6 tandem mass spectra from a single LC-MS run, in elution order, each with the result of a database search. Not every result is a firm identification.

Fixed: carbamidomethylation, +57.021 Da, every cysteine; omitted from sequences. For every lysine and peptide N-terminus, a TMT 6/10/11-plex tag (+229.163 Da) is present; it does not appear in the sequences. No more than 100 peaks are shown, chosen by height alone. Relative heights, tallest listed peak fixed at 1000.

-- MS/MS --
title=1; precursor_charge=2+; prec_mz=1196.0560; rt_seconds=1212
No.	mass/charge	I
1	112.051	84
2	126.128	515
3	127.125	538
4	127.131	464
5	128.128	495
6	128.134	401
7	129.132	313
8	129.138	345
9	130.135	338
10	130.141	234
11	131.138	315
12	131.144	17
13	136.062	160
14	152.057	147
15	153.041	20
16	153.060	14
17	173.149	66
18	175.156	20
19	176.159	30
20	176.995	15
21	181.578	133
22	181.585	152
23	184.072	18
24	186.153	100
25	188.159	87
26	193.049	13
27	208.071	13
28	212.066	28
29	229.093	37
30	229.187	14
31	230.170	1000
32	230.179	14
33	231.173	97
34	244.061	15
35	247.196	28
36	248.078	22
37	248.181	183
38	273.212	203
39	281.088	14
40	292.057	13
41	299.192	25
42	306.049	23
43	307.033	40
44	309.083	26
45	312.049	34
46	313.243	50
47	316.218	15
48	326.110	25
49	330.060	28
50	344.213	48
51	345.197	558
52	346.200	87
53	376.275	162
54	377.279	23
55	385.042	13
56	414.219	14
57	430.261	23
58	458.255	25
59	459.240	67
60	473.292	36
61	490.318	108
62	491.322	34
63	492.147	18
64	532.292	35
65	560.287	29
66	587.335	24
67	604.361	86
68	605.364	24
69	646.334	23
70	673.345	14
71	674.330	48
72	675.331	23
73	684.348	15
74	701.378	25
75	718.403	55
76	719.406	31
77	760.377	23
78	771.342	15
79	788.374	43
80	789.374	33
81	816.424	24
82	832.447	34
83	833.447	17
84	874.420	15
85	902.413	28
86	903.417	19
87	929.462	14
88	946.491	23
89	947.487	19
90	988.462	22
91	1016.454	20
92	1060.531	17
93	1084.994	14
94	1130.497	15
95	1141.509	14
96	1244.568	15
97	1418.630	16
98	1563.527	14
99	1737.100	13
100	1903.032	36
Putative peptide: N[Deamidated]NTNNNNNSNNNNNNNK
P(correct): 55%
Other candidates: NN[Deamidated]TNNNNNSNNNNNNNK 40%
Organism: Plasmodium falciparum
Marked peaks for the first candidate: {"230.170": "tag ion", "345.197": "b1", "127.125": "reporter", "126.128": "reporter", "128.128": "reporter", "127.131": "reporter", "128.134": "reporter", "129.138": "reporter", "130.135": "reporter", "131.138": "reporter", "129.132": "reporter", "130.141": "reporter", "376.275": "y1", "490.318": "y2", "231.173": "tag ion M+1", "346.200": "b1 M+1", "604.361": "y3", "459.240": "b2", "718.403": "y4", "674.330": "b4", "788.374": "b5", "473.292": "y2-NH3", "532.292": "a3", "832.447": "y5", "491.322": "y2 M+1", "789.374": "b5 M+1", "719.406": "y4 M+1", "560.287": "b3", "902.413": "b6", "701.378": "y4-NH3", "587.335": "y3-NH3", "605.364": "y3 M+1", "646.334": "a4", "377.279": "y1 M+1", "946.491": "y6", "760.377": "a5", "675.331": "b4 M+1", "988.462": "a7", "1016.454": "b7", "903.417": "b6 M+1", "947.487": "y6 M+1", "131.144": "reporter", "833.447": "y5 M+1", "1060.531": "y7", "874.420": "a6", "1130.497": "b8", "771.342": "b5-NH3", "929.462": "y6-NH3"}

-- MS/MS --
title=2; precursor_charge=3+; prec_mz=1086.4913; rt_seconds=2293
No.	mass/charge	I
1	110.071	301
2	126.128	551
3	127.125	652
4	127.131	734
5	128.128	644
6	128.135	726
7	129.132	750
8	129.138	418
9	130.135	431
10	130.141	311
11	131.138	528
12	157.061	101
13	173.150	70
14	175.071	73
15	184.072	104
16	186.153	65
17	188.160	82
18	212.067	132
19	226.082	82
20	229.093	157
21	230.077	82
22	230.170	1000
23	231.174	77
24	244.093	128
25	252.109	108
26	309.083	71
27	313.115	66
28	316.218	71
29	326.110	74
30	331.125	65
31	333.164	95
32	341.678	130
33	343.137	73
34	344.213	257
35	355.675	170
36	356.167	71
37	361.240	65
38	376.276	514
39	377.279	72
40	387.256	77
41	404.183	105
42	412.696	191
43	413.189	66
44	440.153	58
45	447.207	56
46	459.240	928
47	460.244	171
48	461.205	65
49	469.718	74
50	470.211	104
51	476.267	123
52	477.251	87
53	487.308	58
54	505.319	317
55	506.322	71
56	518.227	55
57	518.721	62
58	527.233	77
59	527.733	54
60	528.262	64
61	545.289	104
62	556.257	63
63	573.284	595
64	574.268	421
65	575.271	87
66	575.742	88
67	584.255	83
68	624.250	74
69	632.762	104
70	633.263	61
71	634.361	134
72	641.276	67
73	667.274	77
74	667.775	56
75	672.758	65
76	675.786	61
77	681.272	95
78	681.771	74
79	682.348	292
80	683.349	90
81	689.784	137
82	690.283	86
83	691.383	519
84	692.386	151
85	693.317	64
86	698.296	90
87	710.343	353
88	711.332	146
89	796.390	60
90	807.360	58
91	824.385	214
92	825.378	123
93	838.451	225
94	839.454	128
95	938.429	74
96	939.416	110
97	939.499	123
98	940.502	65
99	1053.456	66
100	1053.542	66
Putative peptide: NDNHNNN[Deamidated]NNNISSSSSSSSNTFGEEK
P(correct): 65%
Other candidates: NDNHNN[Deamidated]NNNNISSSSSSSSNTFGEEK 30%
Organism: Plasmodium falciparum
Marked peaks for the first candidate: {"230.170": "tag ion", "459.240": "b2", "129.132": "reporter", "127.131": "reporter", "128.135": "reporter", "127.125": "reporter", "128.128": "reporter", "573.284": "b3", "126.128": "reporter", "131.138": "reporter", "691.383": "y4", "376.276": "y1", "130.135": "reporter", "129.138": "reporter", "710.343": "b4", "505.319": "y2", "130.141": "reporter", "110.071": "imm. H", "682.348": "a4", "344.213": "b1", "838.451": "y5", "824.385": "b5", "412.696": "b5(2+)", "460.244": "b2 M+1", "355.675": "b4(2+)", "229.093": "int. NN", "692.386": "y4 M+1", "689.784": "b10-NH3(2+)", "634.361": "y3", "839.454": "y5 M+1", "939.499": "y6", "252.109": "int. NH", "404.183": "b5-NH3(2+)", "632.762": "b9-NH3(2+)", "545.289": "a3", "157.061": "int. SS-H2O", "698.296": "b10(2+)", "683.349": "a4 M+1", "575.742": "b8-NH3(2+)", "690.283": "b10-NH3(2+) M+1", "584.255": "b8(2+)", "230.077": "int. DN", "527.233": "b7(2+)", "231.174": "tag ion M+1", "469.718": "b6(2+)", "938.429": "b6", "343.137": "int. NNN", "175.071": "int. SS", "377.279": "y1 M+1", "316.218": "a1", "506.322": "y2 M+1", "641.276": "b9(2+)", "1053.456": "b7", "1053.542": "y7", "461.205": "b6-NH3(2+)", "940.502": "y6 M+1", "693.317": "b4-NH3", "556.257": "b3-NH3", "518.721": "b7-NH3(2+)", "633.263": "b9-NH3(2+) M+1", "796.390": "a5", "807.360": "b5-NH3", "487.308": "y2-H2O", "518.227": "b7-H2O(2+)", "527.733": "b7(2+) M+1"}

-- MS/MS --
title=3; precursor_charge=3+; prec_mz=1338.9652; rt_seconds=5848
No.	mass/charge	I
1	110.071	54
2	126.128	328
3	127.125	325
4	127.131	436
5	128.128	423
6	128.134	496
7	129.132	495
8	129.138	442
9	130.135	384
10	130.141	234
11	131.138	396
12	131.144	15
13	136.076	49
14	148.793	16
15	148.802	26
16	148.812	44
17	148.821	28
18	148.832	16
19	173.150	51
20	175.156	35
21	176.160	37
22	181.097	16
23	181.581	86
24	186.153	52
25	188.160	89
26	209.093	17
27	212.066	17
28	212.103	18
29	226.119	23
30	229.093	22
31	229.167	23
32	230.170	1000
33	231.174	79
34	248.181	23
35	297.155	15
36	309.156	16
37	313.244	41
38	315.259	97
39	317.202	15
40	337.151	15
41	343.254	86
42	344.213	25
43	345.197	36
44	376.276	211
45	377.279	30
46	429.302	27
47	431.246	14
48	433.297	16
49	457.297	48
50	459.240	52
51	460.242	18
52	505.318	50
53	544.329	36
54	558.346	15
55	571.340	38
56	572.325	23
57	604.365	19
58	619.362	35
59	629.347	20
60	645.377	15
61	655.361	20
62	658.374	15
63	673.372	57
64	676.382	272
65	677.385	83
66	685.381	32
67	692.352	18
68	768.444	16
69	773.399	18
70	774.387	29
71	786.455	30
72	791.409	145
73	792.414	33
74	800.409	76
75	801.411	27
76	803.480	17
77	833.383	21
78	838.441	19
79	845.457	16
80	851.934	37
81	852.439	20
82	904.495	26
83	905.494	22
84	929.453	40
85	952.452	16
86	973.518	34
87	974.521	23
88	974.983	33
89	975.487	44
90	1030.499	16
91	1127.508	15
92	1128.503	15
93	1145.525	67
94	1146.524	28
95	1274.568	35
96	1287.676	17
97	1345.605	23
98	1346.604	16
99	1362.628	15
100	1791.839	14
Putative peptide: INNNDETDEAKYTPQGS[Phospho]TISNIS[Phospho]IN[Deamidated]GNEK
P(correct): 90%
Calculated mass: 4013.8753 Da | Matched intensity: 85% | Organism: Plasmodium falciparum | Residues the ladder does not order: Y12-S23
Marked peaks: {"230.170": "tag ion", "128.134": "reporter", "129.132": "reporter", "129.138": "reporter", "127.131": "reporter", "128.128": "reporter", "131.138": "reporter", "130.135": "reporter", "126.128": "reporter", "127.125": "reporter", "676.382": "y4", "130.141": "reporter", "376.276": "y1", "791.409": "y5", "315.259": "a1", "343.254": "b1", "677.385": "y4 M+1", "231.174": "tag ion M+1", "800.409": "b5", "1145.525": "b8", "673.372": "int. DEAK", "505.318": "y2", "136.076": "imm. Y", "457.297": "b2", "975.487": "b13-H2O(2+) M+1", "929.453": "b6", "571.340": "b3", "851.934": "b11(2+)", "1274.568": "b9", "619.362": "y3", "973.518": "y7-H3PO4", "792.414": "y5 M+1", "974.983": "b13-H2O(2+)", "685.381": "b4", "377.279": "y1 M+1", "774.387": "y5-NH3", "1146.524": "b8 M+1", "801.411": "b5 M+1", "429.302": "a2", "904.495": "y6", "1345.605": "b10", "974.521": "y7-H3PO4 M+1", "905.494": "y6 M+1", "852.439": "b11(2+) M+1", "773.399": "y5-H2O", "1287.676": "y10-H3PO4", "1030.499": "b7", "1346.604": "b10 M+1", "658.374": "y4-H2O", "558.346": "int. EAK", "1128.503": "b8-NH3", "1127.508": "b8-H2O", "131.144": "reporter"}

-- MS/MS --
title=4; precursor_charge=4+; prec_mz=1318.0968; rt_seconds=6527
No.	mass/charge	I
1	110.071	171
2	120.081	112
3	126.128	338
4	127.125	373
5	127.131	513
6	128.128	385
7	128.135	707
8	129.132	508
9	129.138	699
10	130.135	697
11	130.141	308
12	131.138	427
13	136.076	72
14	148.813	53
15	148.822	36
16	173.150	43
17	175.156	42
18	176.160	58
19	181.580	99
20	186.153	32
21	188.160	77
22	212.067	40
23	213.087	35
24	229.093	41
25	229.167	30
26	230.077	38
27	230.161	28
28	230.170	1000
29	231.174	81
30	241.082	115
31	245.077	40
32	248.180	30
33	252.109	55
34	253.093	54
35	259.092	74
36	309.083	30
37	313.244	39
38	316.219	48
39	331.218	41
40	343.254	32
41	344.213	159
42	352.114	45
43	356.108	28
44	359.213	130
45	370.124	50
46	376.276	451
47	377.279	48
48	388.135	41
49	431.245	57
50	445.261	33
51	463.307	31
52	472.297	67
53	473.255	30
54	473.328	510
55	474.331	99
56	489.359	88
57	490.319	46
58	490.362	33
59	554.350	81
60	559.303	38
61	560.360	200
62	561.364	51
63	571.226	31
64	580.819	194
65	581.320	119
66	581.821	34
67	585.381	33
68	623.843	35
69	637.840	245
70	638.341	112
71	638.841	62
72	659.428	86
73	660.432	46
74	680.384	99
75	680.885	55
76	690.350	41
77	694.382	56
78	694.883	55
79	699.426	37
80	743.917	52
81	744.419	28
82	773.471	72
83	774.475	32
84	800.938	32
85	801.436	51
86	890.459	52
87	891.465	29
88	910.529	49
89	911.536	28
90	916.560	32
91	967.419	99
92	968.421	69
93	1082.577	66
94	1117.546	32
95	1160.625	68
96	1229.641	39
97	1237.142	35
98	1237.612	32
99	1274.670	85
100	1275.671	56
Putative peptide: NSQKEDNIVNNNNDNNDDDEEEEEEEEDFLFGDHNVSPK selected as M+2
P(correct): 90%
Calculated mass: 5266.3451 Da | Matched intensity: 83% | Organism: Plasmodium falciparum | Residues the ladder does not order: E5-D6, N11-L30, G32-D33
Marked peaks: {"230.170": "tag ion", "128.135": "reporter", "129.138": "reporter", "130.135": "reporter", "127.131": "reporter", "473.328": "y2", "129.132": "reporter", "376.276": "y1", "131.138": "reporter", "128.128": "reporter", "127.125": "reporter", "126.128": "reporter", "130.141": "reporter", "637.840": "b7(2+)", "560.360": "y3", "580.819": "b6(2+)", "110.071": "imm. H", "344.213": "b1", "581.320": "b6(2+) M+1", "241.082": "int. EE-H2O", "120.081": "imm. F", "638.341": "b7(2+) M+1", "474.331": "y2 M+1", "659.428": "y4", "1274.670": "b7", "231.174": "tag ion M+1", "259.092": "int. EE", "773.471": "y5", "1160.625": "b6", "1082.577": "y8", "638.841": "b7(2+) M+2", "431.245": "b2", "1275.671": "b7 M+1", "694.382": "b8(2+)", "694.883": "b8(2+) M+1", "252.109": "int. HN", "253.093": "int. DH", "743.917": "b9(2+)", "801.436": "b10(2+) M+1", "561.364": "y3 M+1", "370.124": "int. EEE-H2O", "910.529": "y6", "316.219": "a1", "377.279": "y1 M+1", "660.432": "y4 M+1", "229.093": "int. NN", "388.135": "int. EEE", "245.077": "int. ED", "1229.641": "y9", "559.303": "b3", "230.077": "int. DN", "581.821": "b6(2+) M+2", "800.938": "b10(2+)", "774.475": "y5 M+1", "916.560": "b4", "911.536": "y6 M+1", "744.419": "b9(2+) M+1"}

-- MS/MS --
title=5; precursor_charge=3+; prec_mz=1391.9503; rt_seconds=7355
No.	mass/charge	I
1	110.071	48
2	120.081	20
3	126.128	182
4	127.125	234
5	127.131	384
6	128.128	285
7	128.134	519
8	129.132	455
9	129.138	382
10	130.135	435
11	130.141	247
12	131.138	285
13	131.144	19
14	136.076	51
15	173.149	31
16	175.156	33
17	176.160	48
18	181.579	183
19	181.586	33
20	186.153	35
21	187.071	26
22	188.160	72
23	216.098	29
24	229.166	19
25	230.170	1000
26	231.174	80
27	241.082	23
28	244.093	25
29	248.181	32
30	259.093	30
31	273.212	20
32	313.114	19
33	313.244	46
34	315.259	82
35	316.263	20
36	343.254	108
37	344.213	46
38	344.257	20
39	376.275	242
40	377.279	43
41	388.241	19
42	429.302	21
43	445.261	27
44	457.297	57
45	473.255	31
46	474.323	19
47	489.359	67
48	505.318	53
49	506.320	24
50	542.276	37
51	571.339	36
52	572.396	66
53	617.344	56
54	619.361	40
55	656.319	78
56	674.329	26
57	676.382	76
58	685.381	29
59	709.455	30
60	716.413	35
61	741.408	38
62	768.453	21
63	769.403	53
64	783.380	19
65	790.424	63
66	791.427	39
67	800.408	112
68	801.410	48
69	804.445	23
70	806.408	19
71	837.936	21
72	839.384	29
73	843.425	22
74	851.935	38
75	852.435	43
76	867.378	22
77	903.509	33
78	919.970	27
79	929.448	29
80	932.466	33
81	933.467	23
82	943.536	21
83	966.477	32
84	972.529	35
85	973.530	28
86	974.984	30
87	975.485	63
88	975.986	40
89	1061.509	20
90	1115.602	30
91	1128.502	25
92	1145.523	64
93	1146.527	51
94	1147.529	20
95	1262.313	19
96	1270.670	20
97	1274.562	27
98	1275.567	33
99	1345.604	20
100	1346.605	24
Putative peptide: INNNDETDEAKYT[Phospho]PQGS[Phospho]T[Phospho]ISNIS[Phospho]INGNEK
P(correct): 20%
Other candidates: INNNDETDEAKYT[Phospho]PQGS[Phospho]TIS[Phospho]NIS[Phospho]INGNEK 20%; INNNDETDEAKY[Phospho]T[Phospho]PQGS[Phospho]TISNIS[Phospho]INGNEK 15%; INNNDETDEAKYT[Phospho]PQGST[Phospho]IS[Phospho]NIS[Phospho]INGNEK 10%
Marked peaks for the first candidate: {"230.170": "tag ion", "128.134": "reporter", "129.132": "reporter", "130.135": "reporter", "127.131": "reporter", "129.138": "reporter", "128.128": "reporter", "131.138": "reporter", "130.141": "reporter", "376.275": "y1", "127.125": "reporter", "126.128": "reporter", "800.408": "b5", "343.254": "b1", "315.259": "a1", "231.174": "tag ion M+1", "676.382": "y4", "1145.523": "b8", "975.485": "b13-H3PO4(2+) M+1", "790.424": "y5", "457.297": "b2", "505.318": "y2", "136.076": "imm. Y", "1146.527": "b8 M+1", "801.410": "b5 M+1", "852.435": "b11(2+) M+1", "377.279": "y1 M+1", "975.986": "b13-H3PO4(2+) M+2", "619.361": "y3", "791.427": "y5 M+1", "851.935": "b11(2+)", "571.339": "b3", "972.529": "y7-H3PO4", "903.509": "y6", "1275.567": "b9 M+1", "974.984": "b13-H3PO4(2+)", "685.381": "b4", "929.448": "b6", "973.530": "y7-H3PO4 M+1", "1274.562": "b9", "1128.502": "b8-NH3", "1346.605": "b19-H3PO4(2+)", "506.320": "y2 M+1", "843.425": "b11-NH3(2+)", "429.302": "a2", "316.263": "a1 M+1", "344.257": "b1 M+1", "1147.529": "b8 M+2", "1345.604": "b10", "131.144": "reporter", "783.380": "b5-NH3"}

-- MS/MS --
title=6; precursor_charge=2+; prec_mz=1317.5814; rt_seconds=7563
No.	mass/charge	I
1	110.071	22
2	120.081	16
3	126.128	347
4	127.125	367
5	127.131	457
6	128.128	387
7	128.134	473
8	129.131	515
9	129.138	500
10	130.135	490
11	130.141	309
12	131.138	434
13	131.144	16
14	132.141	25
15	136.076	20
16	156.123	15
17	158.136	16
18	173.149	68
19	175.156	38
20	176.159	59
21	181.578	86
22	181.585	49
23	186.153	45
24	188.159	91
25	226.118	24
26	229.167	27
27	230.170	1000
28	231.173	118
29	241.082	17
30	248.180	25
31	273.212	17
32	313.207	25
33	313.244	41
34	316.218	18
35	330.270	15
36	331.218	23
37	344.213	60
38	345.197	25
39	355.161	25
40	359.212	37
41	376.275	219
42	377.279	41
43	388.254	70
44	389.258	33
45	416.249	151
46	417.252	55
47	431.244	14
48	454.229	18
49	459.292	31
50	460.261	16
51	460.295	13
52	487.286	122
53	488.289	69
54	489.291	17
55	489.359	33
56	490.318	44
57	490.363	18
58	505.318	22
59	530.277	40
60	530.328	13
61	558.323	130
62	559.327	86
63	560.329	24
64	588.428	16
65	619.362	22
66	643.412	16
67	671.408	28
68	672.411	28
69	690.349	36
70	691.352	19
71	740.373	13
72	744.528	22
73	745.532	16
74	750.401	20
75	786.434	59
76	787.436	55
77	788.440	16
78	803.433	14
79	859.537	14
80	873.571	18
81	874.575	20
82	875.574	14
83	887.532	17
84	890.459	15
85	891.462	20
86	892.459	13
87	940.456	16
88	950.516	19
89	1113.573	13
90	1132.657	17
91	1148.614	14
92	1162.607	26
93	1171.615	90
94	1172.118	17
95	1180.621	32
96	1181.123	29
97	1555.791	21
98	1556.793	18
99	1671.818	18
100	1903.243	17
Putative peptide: WAAIDS[Phospho]SS[Phospho]S[Phospho]EEEERVIK
P(correct): 35%
Other candidates: WAAIDS[Phospho]S[Phospho]S[Phospho]SEEEERVIK 30%; WAAIDS[Phospho]S[Phospho]SS[Phospho]EEEERVIK 25%; WAAIDSS[Phospho]S[Phospho]S[Phospho]EEEERVIK 10%
Organism: Plasmodium falciparum
Marked peaks for the first candidate: {"230.170": "tag ion", "129.131": "reporter", "129.138": "reporter", "130.135": "reporter", "128.134": "reporter", "127.131": "reporter", "131.138": "reporter", "128.128": "reporter", "127.125": "reporter", "126.128": "reporter", "130.141": "reporter", "376.275": "y1", "416.249": "b1", "558.323": "b3", "487.286": "b2", "231.173": "tag ion M+1", "559.327": "b3 M+1", "388.254": "a1", "488.289": "b2 M+1", "786.434": "b5", "787.436": "b5 M+1", "417.252": "b1 M+1", "377.279": "y1 M+1", "489.359": "y2", "389.258": "a1 M+1", "459.292": "a2", "671.408": "b4", "132.141": "reporter M+1", "560.329": "b3 M+2", "744.528": "y4", "874.575": "y5 M+1", "873.571": "y5", "490.363": "y2 M+1", "489.291": "b2 M+2", "643.412": "a4", "745.532": "y4 M+1", "131.144": "reporter", "788.440": "b5 M+2", "588.428": "y3", "875.574": "y5 M+2", "460.295": "a2 M+1", "530.328": "a3"}

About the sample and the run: Sample from Plasmodium falciparum 3D7. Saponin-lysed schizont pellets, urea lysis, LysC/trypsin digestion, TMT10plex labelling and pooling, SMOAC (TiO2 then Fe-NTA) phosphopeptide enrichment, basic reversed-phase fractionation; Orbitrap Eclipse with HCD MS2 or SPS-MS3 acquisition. Experimental condition: strain: 3D7 DiCre PP7-HA:loxP; material: schizonts (saponin-lysed parasite pellet); medium: RPMI 1640 with Albumax II in human erythrocytes; extract: SMOAC phosphopeptide enrichment, basic reversed-phase fractionation; tmt channels: vehicle (DMSO) vs rapamycin-induced PP7 disruption, 5 each; fraction: fraction 4. Proteins were cut into peptides with trypsin. Tandem mass spectra were obtained on Orbitrap Eclipse by means of HCD fragmentation.